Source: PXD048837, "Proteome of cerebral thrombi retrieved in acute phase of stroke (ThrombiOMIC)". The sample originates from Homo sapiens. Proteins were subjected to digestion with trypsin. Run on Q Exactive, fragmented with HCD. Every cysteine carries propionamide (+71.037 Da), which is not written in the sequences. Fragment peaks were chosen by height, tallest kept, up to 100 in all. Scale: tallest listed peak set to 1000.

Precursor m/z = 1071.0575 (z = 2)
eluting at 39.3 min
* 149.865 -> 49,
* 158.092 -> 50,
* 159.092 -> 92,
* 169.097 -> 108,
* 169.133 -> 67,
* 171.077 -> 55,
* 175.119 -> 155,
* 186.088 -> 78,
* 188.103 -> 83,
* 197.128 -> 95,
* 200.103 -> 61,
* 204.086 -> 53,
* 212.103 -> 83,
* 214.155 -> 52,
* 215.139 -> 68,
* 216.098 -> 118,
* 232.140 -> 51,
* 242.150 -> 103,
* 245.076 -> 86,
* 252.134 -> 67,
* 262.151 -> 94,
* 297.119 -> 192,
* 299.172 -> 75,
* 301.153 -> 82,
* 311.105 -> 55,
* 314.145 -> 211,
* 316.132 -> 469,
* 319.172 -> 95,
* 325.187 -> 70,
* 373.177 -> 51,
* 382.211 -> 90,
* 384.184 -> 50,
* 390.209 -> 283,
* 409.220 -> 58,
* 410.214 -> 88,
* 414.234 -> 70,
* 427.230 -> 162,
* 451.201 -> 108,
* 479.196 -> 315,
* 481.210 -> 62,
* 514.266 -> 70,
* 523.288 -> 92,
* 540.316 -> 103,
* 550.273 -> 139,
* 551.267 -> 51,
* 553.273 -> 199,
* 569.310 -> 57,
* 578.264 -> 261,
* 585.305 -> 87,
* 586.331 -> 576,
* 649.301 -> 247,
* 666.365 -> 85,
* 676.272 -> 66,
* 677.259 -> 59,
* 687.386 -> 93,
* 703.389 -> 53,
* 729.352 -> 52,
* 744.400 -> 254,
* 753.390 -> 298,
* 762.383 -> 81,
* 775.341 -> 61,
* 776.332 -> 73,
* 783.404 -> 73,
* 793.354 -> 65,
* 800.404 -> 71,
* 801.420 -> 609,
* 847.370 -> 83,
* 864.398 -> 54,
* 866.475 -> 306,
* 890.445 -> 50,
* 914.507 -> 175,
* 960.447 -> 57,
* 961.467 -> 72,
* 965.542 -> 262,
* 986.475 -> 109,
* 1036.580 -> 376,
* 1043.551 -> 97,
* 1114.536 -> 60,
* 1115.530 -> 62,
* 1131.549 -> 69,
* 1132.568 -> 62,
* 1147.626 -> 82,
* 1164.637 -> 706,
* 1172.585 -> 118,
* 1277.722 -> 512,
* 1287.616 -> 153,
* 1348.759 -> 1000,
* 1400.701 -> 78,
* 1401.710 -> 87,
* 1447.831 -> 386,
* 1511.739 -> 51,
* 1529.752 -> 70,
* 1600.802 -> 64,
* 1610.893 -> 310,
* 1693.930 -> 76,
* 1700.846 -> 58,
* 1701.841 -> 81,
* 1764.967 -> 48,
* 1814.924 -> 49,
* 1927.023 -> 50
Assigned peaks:
mz,ion
158.092,y1-NH3
169.097,internal PA
175.119,y1
188.103,a2
200.103,internal QA
214.155,internal IQ-CO
216.098,b2
232.140,y2
242.150,internal IQ
299.172,internal QAV
311.105,internal M(+15.99)Y
316.132,internal PAM(+15.99)
319.172,y3
384.184,b4
390.209,y4
479.196,internal PAM(+15.99)Y
481.210,internal AM(+15.99)YV
553.273,y5
578.264,internal PAM(+15.99)YV
649.301,internal PAM(+15.99)YVA
676.272,b6-H2O
677.259,b6-NH3
729.352,b7-CH4SO
753.390,y7
775.341,b7-H2O
776.332,b7-NH3
793.354,b7
847.370,b8-NH3
864.398,b8
866.475,y8
960.447,b9-NH3
965.542,y9
1036.580,y10
1164.637,y11
1277.722,y12
1348.759,y13
1447.831,y14
1610.893,y15
1693.930,y16-CH4SO
1764.967,y17-CH4SO
Peptide call: NTPAM(+15.99)YVAIQAVLSLYASGR - 0.99
Modified residues: oxidation on M5
Calculated mass: 2140.0987 Da
Error: +0.8 ppm
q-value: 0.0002
Measured neutral mass: 2140.100 Da
Termini: one end was not made by the enzyme
Residues whose order the peaks leave open: N1-T2, P3-A4, S14-L15